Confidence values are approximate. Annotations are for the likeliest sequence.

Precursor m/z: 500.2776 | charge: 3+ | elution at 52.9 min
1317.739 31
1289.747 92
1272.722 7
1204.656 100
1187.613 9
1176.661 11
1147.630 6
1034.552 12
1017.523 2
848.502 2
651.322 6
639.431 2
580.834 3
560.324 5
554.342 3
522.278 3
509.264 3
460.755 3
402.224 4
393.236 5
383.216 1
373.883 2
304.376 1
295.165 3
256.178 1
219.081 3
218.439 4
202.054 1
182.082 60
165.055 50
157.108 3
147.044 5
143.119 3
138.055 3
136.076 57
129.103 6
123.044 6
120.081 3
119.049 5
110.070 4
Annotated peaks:
y_1 182.082
y_2 295.165
y_7 848.502
b_2 256.178
b_3 393.236
b_4 522.278
b_5 651.322
b_7++ 460.755
b_8 1034.552
b_9 1147.630
b_10 1204.656
b_11 1317.739
b_2-NH3++ 120.081
b_8-NH3 1017.523
b_8-NH3++ 509.264
a_10 1176.661
a_11 1289.747
imm. H 110.070
imm. Y 136.076
Candidates, best first: {"RVHEELRNLGLY": 0.99}
Modified residues: none; Precursor error: +3.8 ppm; Protein: Neutral alpha-glucosidase AB (GANAB, Q14697); Location: 478-489; Observed mass: 1497.811 Da

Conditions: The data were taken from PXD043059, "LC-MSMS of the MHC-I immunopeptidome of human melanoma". Source organism: Homo sapiens. Conditions of this sample: extract: MHC class I immunoprecipitated peptides. Take into account that no protease digestion was applied to these peptides. Recorded on orbitrap.